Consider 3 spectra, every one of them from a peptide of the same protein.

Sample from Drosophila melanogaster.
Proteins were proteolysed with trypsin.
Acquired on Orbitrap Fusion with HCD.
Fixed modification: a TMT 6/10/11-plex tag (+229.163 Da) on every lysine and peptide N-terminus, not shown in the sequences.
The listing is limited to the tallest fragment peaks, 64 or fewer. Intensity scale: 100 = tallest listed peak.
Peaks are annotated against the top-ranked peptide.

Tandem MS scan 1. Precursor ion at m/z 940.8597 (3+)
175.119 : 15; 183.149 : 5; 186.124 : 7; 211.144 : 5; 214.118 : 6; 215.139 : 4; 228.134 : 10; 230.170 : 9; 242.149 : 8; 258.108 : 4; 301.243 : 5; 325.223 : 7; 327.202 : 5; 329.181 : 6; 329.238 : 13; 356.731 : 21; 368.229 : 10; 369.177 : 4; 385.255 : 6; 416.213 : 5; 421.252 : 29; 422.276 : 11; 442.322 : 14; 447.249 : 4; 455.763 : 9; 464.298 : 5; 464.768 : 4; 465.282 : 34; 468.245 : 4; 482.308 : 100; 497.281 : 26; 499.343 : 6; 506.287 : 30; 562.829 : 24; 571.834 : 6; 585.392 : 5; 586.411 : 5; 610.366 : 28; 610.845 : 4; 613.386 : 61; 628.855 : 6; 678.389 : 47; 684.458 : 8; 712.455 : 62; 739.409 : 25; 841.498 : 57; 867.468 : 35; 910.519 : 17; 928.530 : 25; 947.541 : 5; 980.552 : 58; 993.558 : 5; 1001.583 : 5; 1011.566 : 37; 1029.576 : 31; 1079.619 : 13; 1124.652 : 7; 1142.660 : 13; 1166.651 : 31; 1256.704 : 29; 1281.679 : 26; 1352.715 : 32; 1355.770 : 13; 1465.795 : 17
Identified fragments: y1+ +R (175.12), y3+ +PL (385.26), y4+ +P (482.31), y5+ +Q (610.37), y6+ +E (739.41), y7+ +Q (867.47), y8+ +L (980.55), y9+ +V (1079.62), y10+ +S (1166.65), y11+ +D (1281.68), y12+ +A (1352.72), y13+ +L (1465.80), b1+ +V (329.24), b2+ +L (442.32), b3+ +G (499.34), b4+ +N (613.39), b5+ +V (712.46), b6+ +E (841.50), b7+ +S (928.53), b8+ +T (1029.58), b9+ +L (1142.66), b10+ +N (1256.70), b11+ +V (1355.77), y3-NH3+ (368.23), y4-H2O+ (464.30), y4-NH3+ (465.28), b7-H2O+ (910.52), b8-H2O+ (1011.57), b9-H2O+ (1124.65), a1+ (301.24), a4+ (585.39), a5+ (684.46), a8+ (1001.58), internal PL-CO (183.15), internal NV-CO (186.12), internal PL (211.14), internal NV (214.12), internal TL (215.14), internal LN (228.13), internal LQ (242.15), internal QE (258.11), internal LNV (327.20), internal TLN (329.18), internal STLN (416.21), intact tag (230.17)
Candidate: VLGNVESTLNVLADSVLQEQPPLR
Certainty: near certain, 99%

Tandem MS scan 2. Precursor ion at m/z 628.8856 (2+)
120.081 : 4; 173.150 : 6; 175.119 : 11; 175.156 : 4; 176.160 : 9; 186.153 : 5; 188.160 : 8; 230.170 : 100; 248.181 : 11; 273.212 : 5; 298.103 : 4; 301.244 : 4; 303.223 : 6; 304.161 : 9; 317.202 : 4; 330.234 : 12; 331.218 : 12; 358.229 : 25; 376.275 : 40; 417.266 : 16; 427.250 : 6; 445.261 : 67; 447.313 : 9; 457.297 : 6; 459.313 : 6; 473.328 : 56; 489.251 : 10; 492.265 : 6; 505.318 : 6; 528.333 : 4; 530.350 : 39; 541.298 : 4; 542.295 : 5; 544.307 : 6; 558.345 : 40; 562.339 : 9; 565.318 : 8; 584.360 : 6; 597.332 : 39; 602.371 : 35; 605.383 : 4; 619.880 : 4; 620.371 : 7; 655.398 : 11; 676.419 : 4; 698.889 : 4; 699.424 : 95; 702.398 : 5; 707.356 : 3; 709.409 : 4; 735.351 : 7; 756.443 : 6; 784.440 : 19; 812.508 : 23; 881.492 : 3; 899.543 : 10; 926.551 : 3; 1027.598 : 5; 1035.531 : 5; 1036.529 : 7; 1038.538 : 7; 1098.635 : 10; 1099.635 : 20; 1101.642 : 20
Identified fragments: y1+ +K (376.28), y2+ +E (505.32), y3+ +P (602.37), y4+ +P (699.42), y5+ +L (812.51), y6+ +N (926.55), b1+ +T (331.22), b2+ +N (445.26), b3+ +L (558.35), b4+ +P (655.40), b6+ +PE (881.49), y3-H2O+ (584.36), b2-H2O+ (427.25), a1+ (303.22), a2+ (417.27), a3+ (530.35), prec-H2O++ (619.88), prec-NH3++ (620.37), intact tag (230.17)
Candidate: TNLPPEK
Certainty: near certain, 99%

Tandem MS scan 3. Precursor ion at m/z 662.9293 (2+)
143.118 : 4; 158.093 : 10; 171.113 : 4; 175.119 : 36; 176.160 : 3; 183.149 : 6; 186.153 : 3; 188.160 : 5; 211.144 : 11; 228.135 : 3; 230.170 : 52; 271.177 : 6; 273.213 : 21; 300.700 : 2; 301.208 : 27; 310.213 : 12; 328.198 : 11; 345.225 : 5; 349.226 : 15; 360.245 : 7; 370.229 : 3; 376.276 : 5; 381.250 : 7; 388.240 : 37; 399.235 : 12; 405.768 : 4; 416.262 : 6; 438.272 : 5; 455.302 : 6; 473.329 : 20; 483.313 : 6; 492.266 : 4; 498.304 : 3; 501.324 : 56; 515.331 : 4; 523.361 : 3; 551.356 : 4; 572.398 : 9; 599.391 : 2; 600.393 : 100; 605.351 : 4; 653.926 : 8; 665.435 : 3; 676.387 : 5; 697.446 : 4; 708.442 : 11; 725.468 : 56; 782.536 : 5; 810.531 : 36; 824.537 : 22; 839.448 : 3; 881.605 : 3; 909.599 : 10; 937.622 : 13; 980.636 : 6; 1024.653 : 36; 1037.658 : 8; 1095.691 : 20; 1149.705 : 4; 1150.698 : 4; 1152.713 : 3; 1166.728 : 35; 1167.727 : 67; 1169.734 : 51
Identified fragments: y1+ +R (175.12), y3+ +GL (345.23), y4+ +A (416.26), y5+ +V (515.33), y7+ +PL (725.47), y8+ +V (824.54), y9+ +I (937.62), y10+ +S (1024.65), b1+ +A (301.21), b2+ +S (388.24), b3+ +I (501.32), b4+ +V (600.39), b5+ +P (697.45), b6+ +L (810.53), b7+ +V (909.60), b8+ +A (980.64), b9+ +G (1037.66), y1-NH3+ (158.09), y2-NH3+ (271.18), y3-NH3+ (328.20), y4-NH3+ (399.24), y5-NH3+ (498.30), y7-NH3+ (708.44), b2-H2O+ (370.23), b3-H2O+ (483.31), a1+ (273.21), a2+ (360.25), a3+ (473.33), a4+ (572.40), a6+ (782.54), a7+ (881.61), prec-H2O++ (653.93), internal VA-CO (143.12), internal VA (171.11), internal PL-CO (183.15), internal PL (211.14), internal VAG (228.14), internal IVP (310.21), internal PLVA (381.25), internal PLVAG (438.27), internal PLVAGL (551.36), intact tag (230.17)
Candidate: ASIVPLVAGLR
Certainty: near certain, 99%

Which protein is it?
Dynein heavy chain, cytoplasmic (Dhc64C, P37276).